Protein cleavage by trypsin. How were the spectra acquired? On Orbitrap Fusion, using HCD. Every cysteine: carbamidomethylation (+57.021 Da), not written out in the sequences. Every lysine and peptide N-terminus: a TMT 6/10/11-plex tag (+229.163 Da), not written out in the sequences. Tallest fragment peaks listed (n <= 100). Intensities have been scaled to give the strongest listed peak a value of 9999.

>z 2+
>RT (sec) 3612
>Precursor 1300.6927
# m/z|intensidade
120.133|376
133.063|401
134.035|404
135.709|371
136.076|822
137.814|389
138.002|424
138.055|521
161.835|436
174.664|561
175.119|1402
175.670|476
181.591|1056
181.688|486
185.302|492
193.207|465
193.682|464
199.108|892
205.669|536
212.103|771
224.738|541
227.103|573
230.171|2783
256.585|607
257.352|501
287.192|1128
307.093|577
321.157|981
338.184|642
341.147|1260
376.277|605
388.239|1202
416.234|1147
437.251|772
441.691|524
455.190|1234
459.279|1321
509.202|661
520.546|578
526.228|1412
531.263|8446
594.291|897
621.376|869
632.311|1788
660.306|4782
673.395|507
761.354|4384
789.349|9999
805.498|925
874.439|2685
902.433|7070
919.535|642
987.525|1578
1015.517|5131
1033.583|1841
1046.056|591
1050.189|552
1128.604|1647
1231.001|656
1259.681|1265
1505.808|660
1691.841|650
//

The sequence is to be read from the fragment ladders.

Precursor record: m/z 1300.6927 | charge 2+ | neutral mass 2599.371 Da.

Reading from the C-terminal end, the y series starts at water plus a proton (19.018):
y1 175.119: +156.101 = R
y2 338.184: +163.065 = Y
y3 437.251: +99.067 = V
y5 621.376: +184.125 = a gap that may be A + L/I (this step gives no order)
y7 805.498: +184.122 = a gap that may be A + L/I (this step gives no order)
y8 919.535: +114.037 = N
y9 1033.583: +114.048 = N
y11 1259.681: +226.098 = a gap that may be E + P (this step gives no order)
Last y ion to whole peptide (MH+): 1340.70 = a stretch that the mass alone does not identify

b series read N-terminus first; origin at a proton (1.007):
b1 287.192: +286.185 = G with the terminal +229.16
b2 416.234: +129.042 = E
b3 531.263: +115.029 = D
b4 660.306: +129.043 = E
b5 789.349: +129.043 = E
b6 902.433: +113.084 = L/I
b7 1015.517: +113.084 = L/I
b8 1128.604: +113.087 = L/I

Joining the ladders at b 1128.604 and y 1259.681: 213.10 = a gap that may be N + V (this step gives no order)

The steps fix GEDEELLL[gap 213.10][gap 226.098]NN[gap 184.122][gap 184.125]VYR, where a mass stands for residues that they leave open. I and L are not distinguished.

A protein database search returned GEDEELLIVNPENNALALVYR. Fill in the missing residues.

VN accounts for the 213.10 gap (calc. 213.111).
PE accounts for the 226.098 gap (calc. 226.095).
AL accounts for the 184.122 gap (calc. 184.121).
AL accounts for the 184.125 gap (calc. 184.121).
Peptide mass: 2599.370 Da (calculated).

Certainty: confident
Labelled peaks:
  175.119 y1
  338.184 y2
  437.251 y3
  621.376 y5
  805.498 y7
  919.535 y8
  1033.583 y9
  1259.681 y11
  287.192 b1
  416.234 b2
  531.263 b3
  660.306 b4
  789.349 b5
  902.433 b6
  1015.517 b7
  1128.604 b8
  321.157 y2-NH3
  388.239 a2
  632.311 a4
  761.354 a5
  874.439 a6
  987.525 a7
  199.108 int(PE-CO)
  212.103 int(NP)
  227.103 int(PE)
  341.147 int(NPE)
  455.190 int(NPEN)
  526.228 int(PENNA)
  136.076 Imm-Y
  230.171 intact tag